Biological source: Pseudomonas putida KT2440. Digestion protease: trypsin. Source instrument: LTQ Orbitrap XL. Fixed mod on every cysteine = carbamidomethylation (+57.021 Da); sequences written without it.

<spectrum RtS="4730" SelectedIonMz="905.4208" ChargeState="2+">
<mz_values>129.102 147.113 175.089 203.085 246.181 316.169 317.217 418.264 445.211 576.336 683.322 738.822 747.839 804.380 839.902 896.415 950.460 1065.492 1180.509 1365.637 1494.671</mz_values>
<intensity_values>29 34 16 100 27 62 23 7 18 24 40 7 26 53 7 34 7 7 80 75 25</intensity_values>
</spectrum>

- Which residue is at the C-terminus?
  Residue: lysine (K).

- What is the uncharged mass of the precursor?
  Taking the proton mass 1.00728 off the m/z and then multiplying by 2 gives 1808.827 Da.

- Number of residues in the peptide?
  The peptide has 17 residues.

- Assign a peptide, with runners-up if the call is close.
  {"MALEGKDDNEMGTTAVK": "99%"}

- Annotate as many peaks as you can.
    147.113 y1
  246.181 y2
  317.217 y3
  418.264 y4
  576.336 y6
  950.460 y9
  1065.492 y10
  1180.509 y11
  1365.637 y13
  683.322 y13^2+
  1494.671 y14
  747.839 y14^2+
  804.380 y15^2+
  839.902 y16^2+
  203.085 b2
  316.169 b3
  445.211 b4
  129.102 y1-18
  175.089 a2
  896.415 parent-18^2+